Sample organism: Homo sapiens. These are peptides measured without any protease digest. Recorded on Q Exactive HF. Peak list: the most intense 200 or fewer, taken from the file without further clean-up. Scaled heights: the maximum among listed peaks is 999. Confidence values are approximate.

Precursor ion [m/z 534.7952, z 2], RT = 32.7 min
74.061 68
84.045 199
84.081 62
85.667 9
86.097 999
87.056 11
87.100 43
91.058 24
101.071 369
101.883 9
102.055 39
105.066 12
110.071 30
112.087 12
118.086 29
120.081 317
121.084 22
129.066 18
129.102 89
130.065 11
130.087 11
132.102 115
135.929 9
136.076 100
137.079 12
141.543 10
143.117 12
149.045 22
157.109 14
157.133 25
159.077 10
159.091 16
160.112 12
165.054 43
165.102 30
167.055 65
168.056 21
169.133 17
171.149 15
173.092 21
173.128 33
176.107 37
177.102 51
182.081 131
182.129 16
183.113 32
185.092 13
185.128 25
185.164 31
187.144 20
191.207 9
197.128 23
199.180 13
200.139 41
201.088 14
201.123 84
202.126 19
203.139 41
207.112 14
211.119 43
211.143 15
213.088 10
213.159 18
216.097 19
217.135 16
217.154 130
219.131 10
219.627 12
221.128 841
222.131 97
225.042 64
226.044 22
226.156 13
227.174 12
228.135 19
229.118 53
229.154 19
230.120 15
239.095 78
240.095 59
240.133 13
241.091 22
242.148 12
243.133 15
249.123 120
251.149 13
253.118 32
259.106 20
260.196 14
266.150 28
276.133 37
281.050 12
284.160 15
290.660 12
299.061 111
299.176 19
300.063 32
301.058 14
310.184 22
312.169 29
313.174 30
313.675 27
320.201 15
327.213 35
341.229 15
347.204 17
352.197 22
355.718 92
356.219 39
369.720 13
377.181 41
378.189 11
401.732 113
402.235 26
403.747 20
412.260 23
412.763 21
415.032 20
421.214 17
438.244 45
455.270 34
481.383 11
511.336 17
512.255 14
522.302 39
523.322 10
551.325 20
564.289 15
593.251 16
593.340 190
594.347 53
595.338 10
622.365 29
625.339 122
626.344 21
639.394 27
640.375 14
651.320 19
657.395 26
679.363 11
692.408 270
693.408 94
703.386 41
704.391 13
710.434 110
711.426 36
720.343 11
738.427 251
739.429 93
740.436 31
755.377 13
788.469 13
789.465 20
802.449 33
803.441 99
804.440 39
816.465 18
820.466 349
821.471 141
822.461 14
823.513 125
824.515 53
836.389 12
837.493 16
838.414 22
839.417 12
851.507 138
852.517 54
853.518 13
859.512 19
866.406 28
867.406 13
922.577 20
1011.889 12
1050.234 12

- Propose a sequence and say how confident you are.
  TFQVARIAY
Match confidence: 0.99

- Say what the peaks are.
  a_1 74.06; imm Q-NH3 84.05; imm L/I 86.10; imm L/I 13C 87.10; imm Q 101.07; imm R-NH3 112.09; imm F 120.08; imm F 13C 121.08; imm Y 136.08; imm Y 13C 137.08; int IA-CO 157.13; y_1 182.08; int IA 185.13; int QV-CO 200.14; a_2 221.13; a_2 13C 222.13; int QV 228.14; b_2 249.12; y_2 253.12; int FQ 276.13; int VAR 327.21; int ARI 341.23; b_6²⁺ 352.20; b_3 377.18; int QVAR 455.27; y_4 522.30; y_5 593.34; y_5 13C 594.35; y_6 692.41; y_6 13C 693.41; b_6 703.39; b_6 13C 704.39; y_7-NH3 803.44; y_7-NH3 13C 804.44; b_7 816.47; y_7 820.47; y_7 13C 821.47

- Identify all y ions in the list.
  y1, y2, y4, y5, y6 and y7.

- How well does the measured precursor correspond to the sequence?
  Using the theoretical m/z of 534.7955, one obtains an error of -0.5 ppm.

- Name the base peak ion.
  m/z 86.097 is imm L/I: the immonium ion of leucine or isoleucine.